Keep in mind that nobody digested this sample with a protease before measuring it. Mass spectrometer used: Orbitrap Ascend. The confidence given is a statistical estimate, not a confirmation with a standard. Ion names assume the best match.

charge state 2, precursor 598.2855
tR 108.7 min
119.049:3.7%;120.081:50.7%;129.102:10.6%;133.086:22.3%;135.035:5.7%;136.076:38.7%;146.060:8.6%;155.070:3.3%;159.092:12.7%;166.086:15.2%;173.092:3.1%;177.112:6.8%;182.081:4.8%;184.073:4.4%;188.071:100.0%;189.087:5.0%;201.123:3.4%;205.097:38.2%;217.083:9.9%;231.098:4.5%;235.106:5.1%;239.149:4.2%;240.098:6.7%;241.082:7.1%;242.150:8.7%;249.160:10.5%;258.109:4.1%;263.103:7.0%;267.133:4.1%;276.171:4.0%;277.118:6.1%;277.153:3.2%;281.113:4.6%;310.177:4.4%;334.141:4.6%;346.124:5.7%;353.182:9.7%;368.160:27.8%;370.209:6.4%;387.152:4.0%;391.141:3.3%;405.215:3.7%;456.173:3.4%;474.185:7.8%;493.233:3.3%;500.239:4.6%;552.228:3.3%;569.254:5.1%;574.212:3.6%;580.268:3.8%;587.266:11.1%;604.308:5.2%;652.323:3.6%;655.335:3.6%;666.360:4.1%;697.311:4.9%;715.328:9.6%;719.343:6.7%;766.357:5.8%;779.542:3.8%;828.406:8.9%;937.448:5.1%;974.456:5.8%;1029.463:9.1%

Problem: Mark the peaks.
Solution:
- y1 +W, 205.097
- y2 +Y, 368.160
- b2 +SE, 217.083
- b3 +E, 346.124
- b4 +Q, 474.185
- b5 +L, 587.266
- b6 +Q, 715.328
- b7 +L, 828.406
- b4-H2O, 456.173
- b5-H2O, 569.254
- b6-H2O, 697.311
- b8-NH3, 974.456
- a2, 189.087
- internal QLQ, 370.209
- internal EEQ, 387.152
- internal QLY, 405.215
- immonium Y, 136.076
- immonium W, 159.092

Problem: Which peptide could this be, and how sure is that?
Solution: SEEQLQLYW (almost certain, 99%)

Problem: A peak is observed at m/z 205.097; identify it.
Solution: The peak at m/z 205.097 comes from y1, that is, the last residue (W), charge 1+.

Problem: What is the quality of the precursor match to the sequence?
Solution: A theoretical m/z of 598.2851 puts the error at +0.6 ppm.